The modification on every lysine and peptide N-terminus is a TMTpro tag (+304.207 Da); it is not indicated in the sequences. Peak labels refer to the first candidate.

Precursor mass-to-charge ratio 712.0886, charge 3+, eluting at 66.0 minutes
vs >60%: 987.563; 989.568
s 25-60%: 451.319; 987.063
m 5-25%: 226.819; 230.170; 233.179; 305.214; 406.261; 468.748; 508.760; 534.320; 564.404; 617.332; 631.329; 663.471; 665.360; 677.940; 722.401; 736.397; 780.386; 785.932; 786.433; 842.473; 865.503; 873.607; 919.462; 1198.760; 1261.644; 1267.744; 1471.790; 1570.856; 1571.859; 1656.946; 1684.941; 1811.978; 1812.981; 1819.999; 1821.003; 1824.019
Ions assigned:
451.319: y1+
564.404: y2+
663.471: y3+
873.607: y5+
1198.760: y8+
677.940: y9++
406.261: b1+
534.320: b3+
665.360: b4+
780.386: b5+
468.748: b6++
1261.644: b9+
631.329: b9++
1471.790: b11+
736.397: b11++
1570.856: b12+
785.932: b12++
842.473: b13++
919.462: b6-NH3+
508.760: b7-NH3++
305.214: cleaved tag
786.433: b12++ iso1
1571.859: b12+ iso1
Putative peptide: TGAMDRPVEPIVIK, very high, 99%
Mods: only the fixed ones
Calculated mass: 2133.2477 Da
Precursor error: -1.7 ppm
Share of listed intensity explained: 45%
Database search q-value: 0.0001
Protein match: Peptidyl-prolyl cis-trans isomerase (ppiA, Q6MRB4)
Location: 192-205
Neutral mass: 2133.244 Da
Order not fixed by the main ion series: G2-A3, P7-E9, P10-I11

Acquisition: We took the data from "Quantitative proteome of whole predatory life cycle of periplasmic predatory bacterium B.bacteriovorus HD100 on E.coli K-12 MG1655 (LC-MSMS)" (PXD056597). The biological material was derived from Bdellovibrio bacteriovorus HD100. Sample conditions: strain: HD100 and K-12 MG1655; material: cell pellet; genotype: wild type; medium: Ca/HEPES buffer. Proteins were subjected to digestion with trypsin. The mass spectrometer used for acquisition was Orbitrap Fusion Lumos.